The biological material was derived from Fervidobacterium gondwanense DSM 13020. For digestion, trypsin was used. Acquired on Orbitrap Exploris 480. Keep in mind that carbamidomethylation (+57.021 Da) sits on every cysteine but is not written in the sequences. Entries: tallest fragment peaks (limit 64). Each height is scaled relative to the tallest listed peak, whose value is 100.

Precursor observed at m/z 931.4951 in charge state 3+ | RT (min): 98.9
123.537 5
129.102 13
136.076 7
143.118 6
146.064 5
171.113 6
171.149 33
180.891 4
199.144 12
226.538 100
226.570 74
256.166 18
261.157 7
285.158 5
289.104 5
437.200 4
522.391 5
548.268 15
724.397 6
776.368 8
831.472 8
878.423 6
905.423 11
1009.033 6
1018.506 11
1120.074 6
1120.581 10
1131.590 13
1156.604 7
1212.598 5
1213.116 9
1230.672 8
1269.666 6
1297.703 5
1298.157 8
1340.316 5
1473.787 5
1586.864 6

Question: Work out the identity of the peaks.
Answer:
- 171.149: a2
- 256.166: b3
- 548.268: y5
- 129.102: y1-18
- 1131.590: y10
- 199.144: b2
- 1018.506: y9
- 905.423: y8
- 1120.581: y19^2+ isotope
- 1230.672: y11
- 776.368: y7
- 261.157: y2
- 136.076: Imm-Y
- 1120.074: y19^2+
- 1586.864: y14
- 1473.787: y13
- 1212.598: y21^2+
- 285.158: internal-GLN

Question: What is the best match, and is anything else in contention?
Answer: VVGLNAFDQVYLDKVLLELDGTENK (very strong)

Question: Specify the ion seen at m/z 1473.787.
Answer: The m/z 1473.787 peak is y13, meaning the last 13 residues (DKVLLELDGTENK), charge 1+.

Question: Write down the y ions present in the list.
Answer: y2, y5, y7, y8, y9, y10, y11, y13, y14, y19 and y21.

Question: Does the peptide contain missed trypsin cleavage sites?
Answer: The chain stayed uncut after K14, which makes 1.

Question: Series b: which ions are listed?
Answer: b2 and b3.